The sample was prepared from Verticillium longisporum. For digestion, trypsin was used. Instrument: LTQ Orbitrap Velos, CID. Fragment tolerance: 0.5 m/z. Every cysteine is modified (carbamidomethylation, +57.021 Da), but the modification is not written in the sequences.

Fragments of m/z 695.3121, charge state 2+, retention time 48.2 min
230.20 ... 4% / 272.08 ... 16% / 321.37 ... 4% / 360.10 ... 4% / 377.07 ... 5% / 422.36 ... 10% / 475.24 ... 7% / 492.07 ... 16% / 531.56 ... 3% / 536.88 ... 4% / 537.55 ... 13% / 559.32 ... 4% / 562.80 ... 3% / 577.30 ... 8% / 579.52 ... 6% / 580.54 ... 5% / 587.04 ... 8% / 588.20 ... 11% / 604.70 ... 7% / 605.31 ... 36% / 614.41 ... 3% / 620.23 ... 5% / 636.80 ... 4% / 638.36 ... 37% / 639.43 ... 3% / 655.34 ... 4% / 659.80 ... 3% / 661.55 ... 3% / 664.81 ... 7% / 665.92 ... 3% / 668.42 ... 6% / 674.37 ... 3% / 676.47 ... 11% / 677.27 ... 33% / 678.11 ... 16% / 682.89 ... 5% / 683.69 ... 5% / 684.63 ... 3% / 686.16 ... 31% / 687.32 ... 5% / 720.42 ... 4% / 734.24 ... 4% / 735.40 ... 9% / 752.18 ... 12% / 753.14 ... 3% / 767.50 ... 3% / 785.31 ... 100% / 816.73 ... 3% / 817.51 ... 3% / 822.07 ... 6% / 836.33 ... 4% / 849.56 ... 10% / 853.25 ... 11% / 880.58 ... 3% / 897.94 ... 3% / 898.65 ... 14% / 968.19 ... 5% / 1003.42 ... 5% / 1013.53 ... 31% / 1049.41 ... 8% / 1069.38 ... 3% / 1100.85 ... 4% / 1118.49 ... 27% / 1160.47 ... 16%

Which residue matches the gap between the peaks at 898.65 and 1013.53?
The spacing of 114.88 matches aspartate (D), whose residue mass is 115.03.

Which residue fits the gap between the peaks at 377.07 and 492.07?
With a residue mass of 115.03, aspartate (D) matches the gap of 115.00.

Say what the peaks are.
321.37 -> y3 +SSK, 422.36 -> y4 +T, 537.55 -> y5 +D, 638.36 -> y6 +T, 785.31 -> y7 +F, 898.65 -> y8 +I, 1013.53 -> y9 +D, 1160.47 -> y10 +F, 230.20 -> b2 +DN, 377.07 -> b3 +F, 492.07 -> b4 +D, 605.31 -> b5 +I, 752.18 -> b6 +F, 853.25 -> b7 +T, 1069.38 -> b9 +DT, 767.50 -> y7-H2O, 880.58 -> y8-H2O, 360.10 -> b3-NH3, 475.24 -> b4-NH3, 588.20 -> b5-NH3, 734.24 -> b6-H2O, 735.40 -> b6-NH3, 836.33 -> b7-NH3, 577.30 -> a5, 686.16 -> prec-H2O(2+), 639.43 -> y6 M+1, 753.14 -> b6 M+1

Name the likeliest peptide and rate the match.
DNFDIFTDTSSK - 99%

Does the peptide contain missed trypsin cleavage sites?
The peptide contains none.

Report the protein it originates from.
laccase (BN1708_000644, A0A0G4LXT6), residues 50 to 61; the same sequence is also encoded elsewhere (other genes: 5).

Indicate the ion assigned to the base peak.
You are looking at y7 at m/z 785.31, which corresponds to the last 7 residues (FTDTSSK), charge 1+.

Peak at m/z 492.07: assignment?
Ion: b4. m/z: 492.07. Corresponds to the first 4 residues (DNFD), charge 1+.